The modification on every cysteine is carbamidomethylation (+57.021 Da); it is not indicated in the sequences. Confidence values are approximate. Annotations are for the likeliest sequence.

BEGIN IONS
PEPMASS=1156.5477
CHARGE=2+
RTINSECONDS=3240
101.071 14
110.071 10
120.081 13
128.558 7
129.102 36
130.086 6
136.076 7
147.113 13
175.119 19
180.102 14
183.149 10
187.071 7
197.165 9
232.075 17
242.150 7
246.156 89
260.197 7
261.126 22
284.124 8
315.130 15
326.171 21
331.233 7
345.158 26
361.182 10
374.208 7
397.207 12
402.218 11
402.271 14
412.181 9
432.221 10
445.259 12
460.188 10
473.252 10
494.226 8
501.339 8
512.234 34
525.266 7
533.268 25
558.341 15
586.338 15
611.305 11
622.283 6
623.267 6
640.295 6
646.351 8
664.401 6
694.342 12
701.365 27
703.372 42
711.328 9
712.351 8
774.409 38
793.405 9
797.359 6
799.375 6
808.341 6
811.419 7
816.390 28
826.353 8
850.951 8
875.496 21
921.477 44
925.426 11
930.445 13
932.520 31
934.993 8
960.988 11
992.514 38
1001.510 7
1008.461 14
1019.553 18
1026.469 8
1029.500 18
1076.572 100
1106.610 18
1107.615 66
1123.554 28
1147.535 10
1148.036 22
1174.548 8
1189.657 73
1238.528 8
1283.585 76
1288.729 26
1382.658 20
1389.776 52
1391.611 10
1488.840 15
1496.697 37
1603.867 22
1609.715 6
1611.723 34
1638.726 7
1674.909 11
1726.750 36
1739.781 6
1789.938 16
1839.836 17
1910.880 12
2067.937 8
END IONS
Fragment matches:
mz,ion
246.16,y2
1283.59,y12
921.48,y9
703.37,y7
774.41,y8
992.51,y10
1496.70,y14
1726.75,y16
1611.72,y15
816.39,b7
1123.55,y11
701.37,b6
345.16,internal-ICA
533.27,y5
1148.04,parent-17^2
1382.66,y13
175.12,y1
1029.50,b9
232.08,internal-CA
1839.84,y17
586.34,b5
558.34,a5
120.08,imm F
1910.88,y18
445.26,a4
402.22,b3
432.22,y4
1147.54,parent-18^2
473.25,b4
1391.61,b12
460.19,internal-CALD
361.18,y3
646.35,y6
242.15,internal-AGL
1001.51,a9
187.07,internal-AD
1609.72,b14
797.36,y15-18^2
Possible identities:
1) KICALDDNVCMAFAGLTADAR - near certain
Modified residues: only the fixed ones; Calculated monoisotopic mass: 2311.0759 Da; Matched intensity: 47%; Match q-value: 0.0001; Organism: Homo sapiens; Measured neutral mass: 2311.081 Da

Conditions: This one is from Homo sapiens. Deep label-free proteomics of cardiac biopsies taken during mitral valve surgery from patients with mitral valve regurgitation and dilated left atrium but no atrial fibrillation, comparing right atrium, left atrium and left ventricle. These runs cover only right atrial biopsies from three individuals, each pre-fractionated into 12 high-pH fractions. Digestion enzyme: trypsin. Fragment spectra were generated by HCD and measured on Q Exactive.